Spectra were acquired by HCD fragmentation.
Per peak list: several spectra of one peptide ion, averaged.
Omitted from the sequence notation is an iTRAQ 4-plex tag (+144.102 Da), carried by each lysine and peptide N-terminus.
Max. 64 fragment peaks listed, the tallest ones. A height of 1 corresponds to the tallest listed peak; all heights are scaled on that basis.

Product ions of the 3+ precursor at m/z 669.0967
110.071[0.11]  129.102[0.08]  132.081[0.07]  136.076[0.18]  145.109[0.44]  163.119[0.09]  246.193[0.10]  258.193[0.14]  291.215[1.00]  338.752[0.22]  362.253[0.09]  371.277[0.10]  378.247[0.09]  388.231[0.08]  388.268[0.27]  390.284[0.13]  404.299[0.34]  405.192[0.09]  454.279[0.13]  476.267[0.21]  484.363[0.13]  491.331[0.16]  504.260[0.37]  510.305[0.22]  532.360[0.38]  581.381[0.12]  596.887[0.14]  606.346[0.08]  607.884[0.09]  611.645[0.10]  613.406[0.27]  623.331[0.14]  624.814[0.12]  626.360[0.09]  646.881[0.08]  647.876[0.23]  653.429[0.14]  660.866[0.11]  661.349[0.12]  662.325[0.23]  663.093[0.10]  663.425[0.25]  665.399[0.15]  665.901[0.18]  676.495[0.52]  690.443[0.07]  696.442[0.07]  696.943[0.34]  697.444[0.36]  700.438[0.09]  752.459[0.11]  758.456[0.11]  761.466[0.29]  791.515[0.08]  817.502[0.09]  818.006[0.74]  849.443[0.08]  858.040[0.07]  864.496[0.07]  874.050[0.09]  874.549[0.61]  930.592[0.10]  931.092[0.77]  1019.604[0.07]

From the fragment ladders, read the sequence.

Precursor (3+) at m/z 669.0967: neutral mass 2004.268 Da.

y series, C-terminal end first, starting from the mass of water plus a proton (19.018):
y1 291.215: +272.197 = K(+144.10)
y2 404.299: +113.084 = L/I
y3 676.495: +272.196 = K(+144.10)
y4 791.515: +115.020 = D
Remainder from the last y ion to MH+: 1213.76 = an unresolved gap

b ladder (N-terminus first), start = proton (1.007):
b1 258.193: +257.186 = L/I with the terminal +144.10
b2 371.277: +113.084 = L/I
b3 484.363: +113.086 = L/I
b4 613.406: +129.043 = E
b5 700.438: +87.032 = S

The complement of y 791.515 lies 514.33 from b 700.438: an unresolved gap

Partial sequence: LLLES<gap 514.33>DKLK. Leu and Ile weigh the same, so both are written L.

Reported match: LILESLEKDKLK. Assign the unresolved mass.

514.33 Da is LEK(itraq4), whose residues add up to 514.324.
Peptide mass: 2004.268 Da (calculated).

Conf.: 99%
What each peak is:
y1 291.215
y2 404.299
y3 676.495
y3++ 338.752
y4 791.515
y5++ 532.360
y6++ 596.887
y7++ 653.429
y8++ 696.943
y9++ 761.466
y10++ 818.006
y11++ 874.549
b1 258.193
b2 371.277
b3 484.363
b4 613.406
b5 700.438
b8++ 607.884
b9++ 665.399
b11++ 858.040
y9-H2O++ 752.459
precursor-H2O+++ 663.093
precursor-NH3+++ 663.425
int KD 388.231
tag ion 145.109
b9++ 13C 665.901
y8++ 13C 697.444